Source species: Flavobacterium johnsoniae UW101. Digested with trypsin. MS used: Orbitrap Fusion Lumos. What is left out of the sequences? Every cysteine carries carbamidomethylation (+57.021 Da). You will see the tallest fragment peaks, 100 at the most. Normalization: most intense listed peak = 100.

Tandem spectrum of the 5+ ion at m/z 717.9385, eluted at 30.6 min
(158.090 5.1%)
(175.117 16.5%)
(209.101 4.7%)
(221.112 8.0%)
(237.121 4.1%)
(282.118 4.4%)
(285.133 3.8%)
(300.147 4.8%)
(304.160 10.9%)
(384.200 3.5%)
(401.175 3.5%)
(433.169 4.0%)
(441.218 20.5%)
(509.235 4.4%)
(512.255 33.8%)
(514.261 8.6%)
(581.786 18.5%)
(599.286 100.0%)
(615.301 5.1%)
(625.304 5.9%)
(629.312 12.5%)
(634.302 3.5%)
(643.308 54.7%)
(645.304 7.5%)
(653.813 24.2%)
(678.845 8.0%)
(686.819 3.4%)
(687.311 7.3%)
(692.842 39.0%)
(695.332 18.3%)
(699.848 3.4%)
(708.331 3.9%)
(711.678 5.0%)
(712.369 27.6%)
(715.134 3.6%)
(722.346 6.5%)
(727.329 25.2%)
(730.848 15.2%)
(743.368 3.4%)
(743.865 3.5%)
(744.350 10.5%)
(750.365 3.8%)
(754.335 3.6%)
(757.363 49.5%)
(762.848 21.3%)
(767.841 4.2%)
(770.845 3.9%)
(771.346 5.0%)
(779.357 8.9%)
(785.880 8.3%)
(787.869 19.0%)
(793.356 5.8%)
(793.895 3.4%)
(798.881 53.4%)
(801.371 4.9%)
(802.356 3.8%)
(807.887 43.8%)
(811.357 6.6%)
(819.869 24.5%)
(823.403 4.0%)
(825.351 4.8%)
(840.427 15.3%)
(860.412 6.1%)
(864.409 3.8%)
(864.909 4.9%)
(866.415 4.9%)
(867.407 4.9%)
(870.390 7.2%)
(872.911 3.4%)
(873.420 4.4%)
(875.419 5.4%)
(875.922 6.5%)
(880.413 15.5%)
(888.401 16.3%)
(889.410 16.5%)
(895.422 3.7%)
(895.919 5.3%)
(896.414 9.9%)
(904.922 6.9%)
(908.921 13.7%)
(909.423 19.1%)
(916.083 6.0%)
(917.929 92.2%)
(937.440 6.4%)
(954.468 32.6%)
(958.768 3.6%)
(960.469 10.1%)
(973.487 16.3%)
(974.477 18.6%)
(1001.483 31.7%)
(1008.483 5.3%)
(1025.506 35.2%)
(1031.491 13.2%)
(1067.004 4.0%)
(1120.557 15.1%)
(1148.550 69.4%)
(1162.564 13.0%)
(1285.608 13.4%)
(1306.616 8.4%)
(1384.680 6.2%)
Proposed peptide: DREITEGSIFHVETYGLNAM(ox)GSHANQLSAHER
P(correct): 99%
Lower-ranked matches: none close
Calculated mass: 3584.6703 Da; Mass error: -3.9 ppm; Share of listed intensity explained: 88%; Bonds covered: 29 of 31; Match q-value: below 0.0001; From protein: Hypothetical lipoprotein (Fjoh_1638, A5FJF5); Organism: Flavobacterium johnsoniae
Fragment ions: y1 (175.117); y2 (304.160); y3 (441.218); y3(2+) (221.112); y4 (512.255); y5 (599.286); y5(2+) (300.147); y6 (712.369); y7 (840.427); y8 (954.468); y9 (1025.506); y10 (1162.564); y10(2+) (581.786); y11(2+) (625.304); y12 (1306.616); y12(2+) (653.813); y13(2+) (727.329); y14(2+) (762.848); y15(2+) (819.869); y17(2+) (904.922); b3 (401.175); b4 (514.261); b5 (615.301); b6 (744.350); b7 (801.371); b8 (888.401); b9 (1001.483); b10 (1148.550); b11 (1285.608); b11(2+) (643.308); b12 (1384.680); b12(2+) (692.842); b13(2+) (757.363); b14(2+) (807.887); b15(2+) (889.410); b16(2+) (917.929); b17(2+) (974.477); b18(2+) (1031.491); b19(2+) (1067.004); b19(3+) (711.678); b25(3+) (916.083); b26(3+) (958.768); y1-NH3 (158.090); y7-NH3 (823.403); y8-NH3 (937.440); y9-NH3 (1008.483); y12-NH3(2+) (645.304); y13-CH4SO(2+) (695.332); y14-CH4SO(2+) (730.848); y14-NH3(2+) (754.335); y15-CH4SO(2+) (787.869); y15-NH3(2+) (811.357); y16-H2O(2+) (867.407); y17-H2O(2+) (895.919); y17-NH3(2+) (896.414); b8-H2O (870.390); b11-H2O(2+) (634.302); b14-H2O(2+) (798.881); b15-H2O(2+) (880.413); b16-H2O(2+) (908.921); b16-NH3(2+) (909.423); a9 (973.487); a10 (1120.557); int. HA (209.101); int. GSH (282.118); int. FH (285.133); int. FHV (384.200)